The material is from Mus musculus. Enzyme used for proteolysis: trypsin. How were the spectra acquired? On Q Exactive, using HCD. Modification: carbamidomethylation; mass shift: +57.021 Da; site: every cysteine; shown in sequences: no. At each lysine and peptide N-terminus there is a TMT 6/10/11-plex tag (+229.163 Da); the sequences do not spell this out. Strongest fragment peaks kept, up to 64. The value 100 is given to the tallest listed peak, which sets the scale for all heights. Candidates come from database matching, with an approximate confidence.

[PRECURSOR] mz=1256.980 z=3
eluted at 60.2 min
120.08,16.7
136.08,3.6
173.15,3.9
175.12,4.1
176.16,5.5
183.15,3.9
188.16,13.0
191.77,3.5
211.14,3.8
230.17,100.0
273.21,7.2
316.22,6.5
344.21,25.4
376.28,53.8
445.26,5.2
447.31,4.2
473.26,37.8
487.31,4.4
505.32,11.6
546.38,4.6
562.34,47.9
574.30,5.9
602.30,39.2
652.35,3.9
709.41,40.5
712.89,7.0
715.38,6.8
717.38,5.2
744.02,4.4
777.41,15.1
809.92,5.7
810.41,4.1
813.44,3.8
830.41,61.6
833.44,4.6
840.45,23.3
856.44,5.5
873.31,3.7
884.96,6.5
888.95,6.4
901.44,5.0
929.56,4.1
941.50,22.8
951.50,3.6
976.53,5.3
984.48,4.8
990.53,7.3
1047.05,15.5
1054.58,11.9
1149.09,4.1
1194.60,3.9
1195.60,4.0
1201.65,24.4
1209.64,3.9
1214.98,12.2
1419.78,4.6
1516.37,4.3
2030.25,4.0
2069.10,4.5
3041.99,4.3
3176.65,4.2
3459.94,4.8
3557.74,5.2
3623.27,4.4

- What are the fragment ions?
  230.17 whole tag, 830.41 b5+, 376.28 y1+, 562.34 y3+, 709.41 y4+, 602.30 b3+, 473.26 b2+, 344.21 b1+, 1201.65 y8+, 840.45 y5+, 941.50 y6+, 120.08 Imm-F, 1054.58 y7+, 505.32 y2+, 715.38 b4+, 316.22 a1+, 574.30 a3+, 445.26 a2+, 901.44 b6+, 984.48 b7-CH4SO+, 487.31 y2-H2O+, 183.15 int(PI-CO), 211.14 int(PI)

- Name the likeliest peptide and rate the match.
  NEELDAM(ox)M(ox)KEASGPINFTVFLTMFGEK - firm

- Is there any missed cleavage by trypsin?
  1, located after K9.

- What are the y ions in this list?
  y1, y2, y3, y4, y5, y6, y7 and y8.

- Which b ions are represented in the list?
  b1, b2, b3, b4, b5 and b6.

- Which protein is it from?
  Myosin regulatory light chain 11 (Myl11, P97457), residues 64 to 90 (shared; other genes: 1).